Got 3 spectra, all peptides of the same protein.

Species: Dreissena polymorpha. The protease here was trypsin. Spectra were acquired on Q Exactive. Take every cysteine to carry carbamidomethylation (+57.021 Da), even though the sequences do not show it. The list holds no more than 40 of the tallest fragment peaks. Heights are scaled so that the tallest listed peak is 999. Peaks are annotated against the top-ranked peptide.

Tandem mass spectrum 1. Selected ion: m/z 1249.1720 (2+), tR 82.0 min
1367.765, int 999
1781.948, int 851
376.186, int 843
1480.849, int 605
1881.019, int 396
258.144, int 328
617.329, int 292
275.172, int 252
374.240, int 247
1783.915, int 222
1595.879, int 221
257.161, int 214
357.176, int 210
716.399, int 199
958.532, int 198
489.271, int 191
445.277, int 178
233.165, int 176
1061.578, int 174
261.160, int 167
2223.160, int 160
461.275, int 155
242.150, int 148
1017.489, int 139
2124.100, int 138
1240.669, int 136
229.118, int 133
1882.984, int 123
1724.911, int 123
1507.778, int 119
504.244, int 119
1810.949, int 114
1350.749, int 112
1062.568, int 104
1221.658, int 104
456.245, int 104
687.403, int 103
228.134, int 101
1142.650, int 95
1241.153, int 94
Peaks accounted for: 275.172 [y2]; 374.240 [y3]; 445.277 [y4]; 687.403 [y6]; 958.532 [y8]; 1142.650 [y10]; 1367.765 [y12]; 1480.849 [y13]; 1595.879 [y14]; 1724.911 [y15]; 1781.948 [y16]; 1881.019 [y17]; 1061.578 [y19^2]; 261.160 [b2]; 376.186 [b3]; 489.271 [b4]; 617.329 [b5]; 716.399 [b6]; 1017.489 [b9]; 1810.949 [b16]; 2124.100 [b19]; 2223.160 [b20]; 257.161 [y2-H2O]; 258.144 [y2-NH3]; 1350.749 [y12-NH3]; 233.165 [a2]; 461.275 [a4]; 228.134 [int. QV]; 229.118 [int. LD]; 242.150 [int. LQ]; 357.176 [int. DLQ]; 456.245 [int. DLQV]
Peptide matches:
1. FLDLQVGEDLPQAIRDELAVQK, probability 0.99

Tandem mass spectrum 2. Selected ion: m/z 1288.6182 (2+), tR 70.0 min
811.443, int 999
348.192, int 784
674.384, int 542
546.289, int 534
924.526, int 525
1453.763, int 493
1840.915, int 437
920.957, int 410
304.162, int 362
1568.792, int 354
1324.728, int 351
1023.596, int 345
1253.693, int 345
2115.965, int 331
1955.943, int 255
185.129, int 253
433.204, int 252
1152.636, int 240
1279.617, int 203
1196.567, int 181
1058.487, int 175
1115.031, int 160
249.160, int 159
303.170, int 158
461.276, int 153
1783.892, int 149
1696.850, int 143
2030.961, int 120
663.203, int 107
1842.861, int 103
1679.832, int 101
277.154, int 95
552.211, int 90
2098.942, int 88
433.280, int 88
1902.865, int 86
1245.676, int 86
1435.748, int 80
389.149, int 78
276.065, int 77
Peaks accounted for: 304.162 [y2]; 433.204 [y3]; 546.289 [y4]; 674.384 [y5]; 811.443 [y6]; 924.526 [y7]; 1023.596 [y8]; 1152.636 [y9]; 1253.693 [y10]; 1324.728 [y11]; 1453.763 [y12]; 1568.792 [y13]; 1696.850 [y14]; 1783.892 [y15]; 1840.915 [y16]; 920.957 [y16^2]; 1955.943 [y17]; 2115.965 [y18]; 1058.487 [y18^2]; 1115.031 [y19^2]; 1196.567 [y20^2]; 185.129 [b2]; 348.192 [b3]; 461.276 [b4]; 1902.865 [b17]; 2030.961 [b18]; 1435.748 [y12-H2O]; 1679.832 [y14-NH3]; 2098.942 [y18-NH3]; 433.280 [a4]; 1279.617 [precursor-H2O^2]; 249.160 [int. IY-CO]; 276.065 [int. CD]; 277.154 [int. IY]; 389.149 [int. ICD]; 552.211 [int. YICD]
Peptide matches:
1. AIYICDGSQDEATEVIHKLEER, probability 0.99

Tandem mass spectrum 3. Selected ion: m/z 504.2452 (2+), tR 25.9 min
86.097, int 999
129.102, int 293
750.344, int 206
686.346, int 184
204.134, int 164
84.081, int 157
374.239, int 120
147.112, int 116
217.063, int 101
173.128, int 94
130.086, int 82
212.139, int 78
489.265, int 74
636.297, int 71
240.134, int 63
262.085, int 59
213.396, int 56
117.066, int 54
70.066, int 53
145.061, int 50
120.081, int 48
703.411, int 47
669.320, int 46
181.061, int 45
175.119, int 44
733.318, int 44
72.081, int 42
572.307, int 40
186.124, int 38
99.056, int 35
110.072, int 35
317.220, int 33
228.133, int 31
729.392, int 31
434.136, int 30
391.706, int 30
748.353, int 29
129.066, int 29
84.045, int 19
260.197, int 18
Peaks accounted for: 147.112 [y1]; 204.134 [y2]; 317.220 [y3]; 374.239 [y4]; 489.265 [y5]; 636.297 [y6]; 750.344 [y7]; 145.061 [b2]; 129.102 [y1-H2O]; 130.086 [y1-NH3]; 186.124 [y2-H2O]; 572.307 [y6-CH4SO]; 686.346 [y7-CH4SO]; 733.318 [y7-NH3]; 240.134 [b3-H2O]; 117.066 [a2]; 228.133 [int. IN]; 262.085 [int. NM[Oxidation]]; 434.136 [int. NM[Oxidation]DG]; 84.081 [immonium K-NH3]; 86.097 [immonium L/I]
Peptide matches:
1. GSINM[Oxidation]DGLGK, probability 0.99

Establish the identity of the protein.
phosphoenolpyruvate carboxykinase (GTP) (DPMN_174514, A0A9D4E6I1).

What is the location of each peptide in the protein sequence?
AIYICDGSQDEATEVIHKLEER (60-81), GSINMDGLGK (583-592), FLDLQVGEDLPQAIRDELAVQK (616-637).

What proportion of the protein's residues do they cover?
They account for 54 of the protein's 650 residues (8%).